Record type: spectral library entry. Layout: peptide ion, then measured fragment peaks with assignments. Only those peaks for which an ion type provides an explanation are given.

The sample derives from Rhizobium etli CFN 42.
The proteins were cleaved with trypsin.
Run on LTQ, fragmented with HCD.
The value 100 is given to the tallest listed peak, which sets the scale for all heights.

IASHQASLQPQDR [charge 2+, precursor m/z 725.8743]
110.072 16 imm(H)
157.134 3 a2
175.119 30 y1
185.129 6 b2
197.104 6 int(SH-CO)
225.099 19 int(SH)
266.125 12 int(HQ)
296.137 3 int(ASH)
353.157 10 int(SHQ)
381.225 19 a4
391.210 10 b4-H2O
409.220 16 b4
424.195 9 int(ASHQ)
498.233 8 y4-NH3
509.285 3 a5
515.258 64 y4
519.268 4 b5-H2O
537.279 29 b5
590.298 41 y10²⁺
608.316 16 b6
624.809 6 y11-H2O²⁺
625.304 10 y5-H2O
626.293 3 y5-NH3
633.815 21 y11²⁺
643.317 20 y5
660.822 4 y12-NH3²⁺
669.331 14 y12²⁺
677.338 5 b7-H2O
695.347 7 b7
716.869 12 precursor-H2O²⁺
717.365 19 precursor-NH3²⁺
756.401 17 y6
790.423 6 b8-H2O
808.434 6 b8
843.433 51 y7
914.470 100 y8
936.491 22 b9
1024.521 6 y9-H2O
1025.504 17 y9-NH3
1042.529 85 y9
1179.591 8 y10
1266.619 9 y11
1276.625 3 b12
Chance of being right: 99%

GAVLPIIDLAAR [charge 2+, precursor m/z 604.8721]
175.119 5 y1
183.150 6 int(LP-CO)
200.140 4 a3
211.145 5 int(LP)
228.135 39 b3
313.224 4 a4
317.194 1 y3
324.229 2 int(LPI)
341.219 3 b4
430.279 6 y4
434.767 17 y8²⁺
439.256 2 int(PIID)
491.310 3 y9²⁺
545.305 5 y5
658.390 13 y6
771.474 6 y7
851.505 2 y8-NH3
868.527 100 y8
981.612 7 y9
Chance of being right: 99%

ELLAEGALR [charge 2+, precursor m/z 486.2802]
157.134 12 int(LA-CO)
175.119 28 y1
185.129 12 int(LA)
201.088 6 int(AE)
215.139 60 a2
225.124 10 b2-H2O
243.134 29 b2
271.176 3 y2-NH3
288.204 7 y2
296.161 6 int(LAE-H2O)
314.172 4 int(LAE)
338.208 22 b3-H2O
356.217 4 b3
359.240 3 y3
409.246 4 b4-H2O
416.262 53 y4
527.294 7 y5-H2O
545.305 58 y5
616.342 100 y6
729.426 75 y7
Chance of being right: 99%

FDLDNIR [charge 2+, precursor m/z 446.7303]
120.081 100 imm(F)
158.093 2 y1-NH3
175.120 21 y1
201.124 3 int(DL-CO)
229.119 2 int(DL)
230.078 2 int(DN)
235.108 31 a2
263.103 24 b2
271.177 4 y2-NH3
288.204 9 y2
343.162 3 int(LDN)
385.220 4 y3-NH3
402.247 34 y3
458.190 2 int(DLDN)
500.248 3 y4-NH3
517.274 40 y4
613.332 3 y5-NH3
630.359 93 y5
727.376 7 y6-H2O
728.365 4 y6-NH3
745.386 83 y6
Chance of being right: 99%

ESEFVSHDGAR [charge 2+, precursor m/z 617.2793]
110.072 2 imm(H)
120.081 16 imm(F)
158.093 3 y1-NH3
175.119 52 y1
189.087 6 a2
199.072 14 b2-H2O
217.082 8 b2
219.150 4 int(FV-CO)
225.099 2 int(SH)
247.145 2 int(FV)
249.124 3 int(EF-CO)
277.119 8 int(EF)
278.136 4 y5²⁺
303.178 29 y3
321.652 8 y6²⁺
328.115 24 b3-H2O
346.125 20 b3
364.152 5 int(SEF)
371.186 8 y7²⁺
418.205 14 y4
444.721 16 y8²⁺
465.199 4 a4
475.183 13 b4-H2O
493.194 7 b4
500.237 8 y9-H2O²⁺
509.243 5 y9²⁺
552.758 12 y10²⁺
555.264 23 y5
574.248 2 b5-H2O
592.263 2 b5
608.274 34 precursor-H2O²⁺
624.286 4 y6-H2O
625.272 2 y6-NH3
642.297 100 y6
723.354 2 y7-H2O
724.345 2 y7-NH3
741.365 47 y7
888.433 34 y8
931.381 3 b8
1017.477 12 y9
1104.505 2 y10
Chance of being right: 99%

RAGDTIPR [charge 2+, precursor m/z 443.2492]
112.087 8 imm(R-NH3)
157.109 10 y1-H2O
158.093 9 y1-NH3
175.120 37 y1
211.120 3 b2-NH3
255.146 66 y2-NH3
272.172 24 y2
285.168 3 b3
383.168 18 b4-NH3
385.257 4 y3
400.195 87 b4
434.243 11 precursor-H2O²⁺
434.737 93 precursor-NH3²⁺
483.233 4 b5-H2O
484.217 6 b5-NH3
486.305 100 y4
501.243 32 b5
586.332 34 a6
596.317 4 b6-H2O
597.299 8 b6-NH3
601.333 3 y5
614.327 50 b6
658.353 18 y6
711.380 8 b7
712.372 5 y7-NH3
729.391 47 y7
Chance of being right: 99%